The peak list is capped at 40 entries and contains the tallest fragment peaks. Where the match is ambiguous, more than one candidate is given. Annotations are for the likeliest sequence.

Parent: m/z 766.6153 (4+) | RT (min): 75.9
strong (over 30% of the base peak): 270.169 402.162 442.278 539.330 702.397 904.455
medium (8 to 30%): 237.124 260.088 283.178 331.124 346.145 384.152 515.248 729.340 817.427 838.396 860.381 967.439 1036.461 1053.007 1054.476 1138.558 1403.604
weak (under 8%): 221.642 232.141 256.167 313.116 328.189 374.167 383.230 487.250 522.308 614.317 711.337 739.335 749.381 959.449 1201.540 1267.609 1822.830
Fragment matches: {"232.141": "y2", "442.278": "y4", "221.642": "y4^2", "539.330": "y5", "270.169": "y5^2", "702.397": "y6", "817.427": "y7", "904.455": "y8", "1138.558": "y10", "1267.609": "y11", "1822.830": "y15", "1053.007": "y18^2", "260.088": "b3", "331.124": "b4", "402.162": "b5", "515.248": "b6", "614.317": "b7", "729.340": "b8", "860.381": "b9", "959.449": "b10", "522.308": "y5-17", "967.439": "y16-17^2", "313.116": "b4-18", "384.152": "b5-18", "711.337": "b8-18", "374.167": "a5", "487.250": "a6", "256.167": "int(AAI)", "283.178": "int(PGK)", "328.189": "int(IVD)", "346.145": "int(VDM)"}
Match: SGDAAIVDMVPGKPMC[+125.0477]VESFSDYPPLGR, probability 0.90

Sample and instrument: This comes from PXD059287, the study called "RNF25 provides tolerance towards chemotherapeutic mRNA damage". The sample is from Homo sapiens. Sample conditions: strain: HAP1; material: cells; dose: 5 µM; time: 4 hours; extract: diGly (ubiquitin remnant) peptide enrichment. The proteins underwent trypsin digestion. How were the spectra acquired? On Q Exactive Plus, using HCD.